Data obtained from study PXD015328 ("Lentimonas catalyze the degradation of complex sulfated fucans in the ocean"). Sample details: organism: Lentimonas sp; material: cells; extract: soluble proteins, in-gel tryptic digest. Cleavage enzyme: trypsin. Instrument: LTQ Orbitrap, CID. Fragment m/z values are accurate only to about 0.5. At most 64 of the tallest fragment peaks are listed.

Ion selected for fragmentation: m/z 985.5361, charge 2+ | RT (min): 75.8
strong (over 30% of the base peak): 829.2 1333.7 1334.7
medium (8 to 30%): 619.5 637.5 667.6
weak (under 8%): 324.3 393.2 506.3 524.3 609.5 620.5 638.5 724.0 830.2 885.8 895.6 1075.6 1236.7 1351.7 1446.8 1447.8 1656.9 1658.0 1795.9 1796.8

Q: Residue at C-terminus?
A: Arginine (R)

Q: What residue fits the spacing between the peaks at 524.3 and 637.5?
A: Observed difference: 113.2. Matching residue: leucine or isoleucine (L/I). Residue mass: 113.1.

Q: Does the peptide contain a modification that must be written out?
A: No reportable modification.

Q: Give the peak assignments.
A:
895.6	y7
1333.7	y11
667.6	y11++
1446.8	y12
1656.9	y14
829.2	y14++
885.8	y15++
524.3	b5
637.5	b6
1075.6	b10
1351.7	b12
1795.9	b16
393.2	b4-H2O
506.3	b5-H2O
609.5	a6
619.5	y5 or b6-H2O
638.5	b6 M+1
1334.7	y11 M+1
1447.8	y12 M+1
1658.0	y14 M+1
1796.8	b16 M+1

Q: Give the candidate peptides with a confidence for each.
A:
- SLLPILPPEDEFPYAIR - 99%

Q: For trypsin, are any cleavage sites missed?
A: Missed sites: 0.

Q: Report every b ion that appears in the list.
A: b5, b6, b10, b12 and b16.

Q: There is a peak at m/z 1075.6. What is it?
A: The peak at m/z 1075.6 is b10: the first 10 residues (SLLPILPPED), charge 1+.